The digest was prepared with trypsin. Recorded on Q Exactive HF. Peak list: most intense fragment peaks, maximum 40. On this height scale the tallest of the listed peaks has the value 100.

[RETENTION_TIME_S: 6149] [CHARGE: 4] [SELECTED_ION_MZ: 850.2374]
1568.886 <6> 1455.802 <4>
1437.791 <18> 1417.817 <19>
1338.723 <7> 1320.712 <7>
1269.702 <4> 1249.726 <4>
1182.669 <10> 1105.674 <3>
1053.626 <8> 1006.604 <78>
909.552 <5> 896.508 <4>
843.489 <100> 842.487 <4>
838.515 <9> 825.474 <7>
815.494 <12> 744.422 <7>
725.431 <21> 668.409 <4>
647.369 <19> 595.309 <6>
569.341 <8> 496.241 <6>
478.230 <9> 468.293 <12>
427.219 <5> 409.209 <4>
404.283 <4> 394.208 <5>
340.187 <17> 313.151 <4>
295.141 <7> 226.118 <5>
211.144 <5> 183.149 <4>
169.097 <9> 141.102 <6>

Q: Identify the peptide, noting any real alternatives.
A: (tmtpro)-VEGGPVPLESSVLVAIEPAGSVPALGVTPPVR
Estimated probability: 0.99

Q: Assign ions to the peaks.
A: 468.293: y(4), 569.341: y(5), 668.409: y(6), 725.431: y(7), 838.515: y(8), 909.552: y(9), 1006.604: y(10), 1105.674: y(11), 1249.726: y(13), 1417.817: y(15), 404.283: b(1), 647.369: b(4), 744.422: b(5), 843.489: b(6), 1053.626: b(8), 1182.669: b(9), 1269.702: b(10), 1455.802: b(12), 1568.886: b(13), 825.474: b(6)-H2O, 1338.723: b(11)-H2O, 1437.791: b(12)-H2O, 815.494: a(6), 141.102: internal-PA-CO, 169.097: internal-PA, 183.149: internal-PL-CO, 211.144: internal-PL, 226.118: internal-PAG, 313.151: internal-PAGS, 340.187: internal-PLE, 427.219: internal-PLES